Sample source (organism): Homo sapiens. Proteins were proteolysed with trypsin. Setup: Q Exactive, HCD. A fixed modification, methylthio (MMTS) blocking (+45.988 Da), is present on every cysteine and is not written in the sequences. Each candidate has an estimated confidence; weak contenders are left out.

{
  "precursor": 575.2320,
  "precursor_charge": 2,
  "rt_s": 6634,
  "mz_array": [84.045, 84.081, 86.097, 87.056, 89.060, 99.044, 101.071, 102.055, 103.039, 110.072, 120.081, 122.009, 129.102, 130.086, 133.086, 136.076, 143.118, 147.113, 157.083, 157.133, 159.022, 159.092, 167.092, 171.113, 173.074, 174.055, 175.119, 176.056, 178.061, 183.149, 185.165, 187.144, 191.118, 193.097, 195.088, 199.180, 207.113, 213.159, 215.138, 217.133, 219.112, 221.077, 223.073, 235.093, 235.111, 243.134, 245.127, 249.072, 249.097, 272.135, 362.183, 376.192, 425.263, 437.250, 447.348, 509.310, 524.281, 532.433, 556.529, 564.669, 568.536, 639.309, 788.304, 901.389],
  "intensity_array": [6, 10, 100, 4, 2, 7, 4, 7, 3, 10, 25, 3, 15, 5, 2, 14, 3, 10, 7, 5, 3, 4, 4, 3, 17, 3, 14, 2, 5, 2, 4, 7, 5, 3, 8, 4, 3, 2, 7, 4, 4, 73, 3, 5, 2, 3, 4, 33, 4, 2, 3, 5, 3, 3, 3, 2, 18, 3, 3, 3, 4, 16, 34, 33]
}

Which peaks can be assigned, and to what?
y1 at 175.119 | y3 at 437.250 | y4 at 524.281 | y5 at 639.309 | y6 at 788.304 | y7 at 901.389 | b2 at 249.072 | a1 at 122.009 | a2 at 221.077 | VI-CO internal at 185.165 | VI internal at 213.159 | imm(L/I) at 86.097 | imm(Y) at 136.076

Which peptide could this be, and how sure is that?
CVICDSYVR
How sure: 99%

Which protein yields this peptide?
PHD finger-like domain-containing protein 5A (PHF5A, Q7RTV0), residues 30 to 38.

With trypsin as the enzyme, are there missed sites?
None.

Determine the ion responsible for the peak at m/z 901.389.
At m/z 901.389: y7, corresponding to the last 7 residues (ICDSYVR), charge 1+.

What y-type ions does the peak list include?
y1, y3, y4, y5, y6 and y7.